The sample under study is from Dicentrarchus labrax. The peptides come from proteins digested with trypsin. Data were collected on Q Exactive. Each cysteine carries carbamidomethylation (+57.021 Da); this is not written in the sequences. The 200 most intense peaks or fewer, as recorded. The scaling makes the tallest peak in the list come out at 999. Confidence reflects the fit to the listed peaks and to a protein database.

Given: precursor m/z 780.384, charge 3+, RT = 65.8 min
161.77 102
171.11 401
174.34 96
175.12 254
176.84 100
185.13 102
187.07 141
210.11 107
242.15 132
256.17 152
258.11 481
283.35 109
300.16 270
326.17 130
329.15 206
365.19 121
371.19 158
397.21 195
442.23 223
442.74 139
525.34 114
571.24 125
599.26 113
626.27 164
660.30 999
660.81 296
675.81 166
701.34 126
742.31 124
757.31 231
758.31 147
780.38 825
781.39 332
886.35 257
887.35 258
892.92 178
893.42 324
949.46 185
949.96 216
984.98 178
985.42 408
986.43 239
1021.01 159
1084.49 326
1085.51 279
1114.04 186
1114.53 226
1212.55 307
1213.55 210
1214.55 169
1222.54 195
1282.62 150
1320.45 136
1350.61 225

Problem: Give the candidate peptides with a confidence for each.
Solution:
#1 LGEAALLQGHHQVVEMCYQR | firm, 99%

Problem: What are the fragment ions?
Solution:
780.38  precursor+++
258.11  internal GEA
985.42  y7
171.11  b2
1084.49  y8
893.42  y14++ M+1
1212.55  y9
300.16  b3
887.35  y6 M+1
886.35  y6
175.12  y1
986.43  y7 M+1
757.31  y5
442.23  b5
949.96  y15++ M+1
1213.55  y9 M+1
329.15  internal GEAA
949.46  y15++
892.92  y14++
984.98  y16++
1214.55  y9 M+2
626.27  y4
371.19  b4
256.17  internal AAL
758.31  y5 M+1
365.19  internal HQV

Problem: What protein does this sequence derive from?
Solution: Coatomer subunit alpha (copa, A0A8C4DT67), residues 677 to 696.

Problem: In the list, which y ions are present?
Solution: y1, y4, y5, y6, y7, y8, y9, y14, y15 and y16.

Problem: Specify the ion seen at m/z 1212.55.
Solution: The ion y9 gives the peak at m/z 1212.55; it corresponds to the last 9 residues (QVVEMCYQR), charge 1+.